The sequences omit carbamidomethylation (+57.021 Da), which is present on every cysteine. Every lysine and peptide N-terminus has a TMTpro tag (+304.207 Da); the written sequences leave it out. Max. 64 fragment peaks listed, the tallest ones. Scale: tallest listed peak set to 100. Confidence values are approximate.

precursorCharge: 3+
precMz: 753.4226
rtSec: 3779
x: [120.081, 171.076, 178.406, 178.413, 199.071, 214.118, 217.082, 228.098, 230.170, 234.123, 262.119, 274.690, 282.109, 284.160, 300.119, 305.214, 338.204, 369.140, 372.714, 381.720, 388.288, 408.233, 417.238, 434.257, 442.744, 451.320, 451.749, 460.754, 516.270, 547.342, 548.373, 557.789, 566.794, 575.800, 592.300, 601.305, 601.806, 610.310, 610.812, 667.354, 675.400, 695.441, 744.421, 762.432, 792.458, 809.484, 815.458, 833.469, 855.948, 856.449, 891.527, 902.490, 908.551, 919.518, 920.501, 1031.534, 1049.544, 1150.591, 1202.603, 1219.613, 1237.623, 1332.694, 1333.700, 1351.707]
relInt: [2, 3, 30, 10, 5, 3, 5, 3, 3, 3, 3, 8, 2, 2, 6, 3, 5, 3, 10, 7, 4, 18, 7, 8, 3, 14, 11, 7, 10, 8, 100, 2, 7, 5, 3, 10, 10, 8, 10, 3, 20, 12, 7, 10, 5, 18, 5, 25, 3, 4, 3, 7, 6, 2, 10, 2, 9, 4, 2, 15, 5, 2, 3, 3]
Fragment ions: 451.320: y(1), 548.373: y(2), 274.690: y(2)++, 695.441: y(3), 809.484: y(4), 908.551: y(5), 434.257: b(1), 547.342: b(2), 675.400: b(3), 762.432: b(4), 833.469: b(5), 920.501: b(6), 1049.544: b(7), 1150.591: b(8), 1237.623: b(9), 792.458: y(4)-NH3, 891.527: y(5)-NH3, 744.421: b(4)-H2O, 815.458: b(5)-H2O, 902.490: b(6)-H2O, 1031.534: b(7)-H2O, 1219.613: b(9)-H2O, 1332.694: b(10)-H2O, 199.071: internal SE-H2O, 214.118: internal VN, 217.082: internal SE, 234.123: internal NF-CO, 262.119: internal NF, 120.081: F immonium, 305.214: intact tag, 1333.700: b(10)-H2O iso1
Sequence: ELQSASETSLVNFPK
How sure: 0.99
Mods: only the fixed ones | Molecular formula: C88[13C]14H166N20[15N]4O32 | Theoretical neutral mass: 2257.2451 Da | Matched intensity: 61% | Bonds covered: 14 of 14 | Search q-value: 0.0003 | Species: Homo sapiens | Measured neutral mass: 2257.246 Da | Order taken from the database: none

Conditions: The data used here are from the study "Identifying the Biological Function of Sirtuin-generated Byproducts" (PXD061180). Origin (species): Homo sapiens. The sample: strain: HCT116; material: cell lysate; extract: soluble fraction after 48-58 °C heat gradient; multiplexed treatments: water control, O-acetyl-ADP-ribose, ADP-ribose, nicotinamide, NAD, AMP (1 mM each). The proteins underwent trypsin digestion. How were the spectra acquired? On Orbitrap Fusion Lumos, using HCD.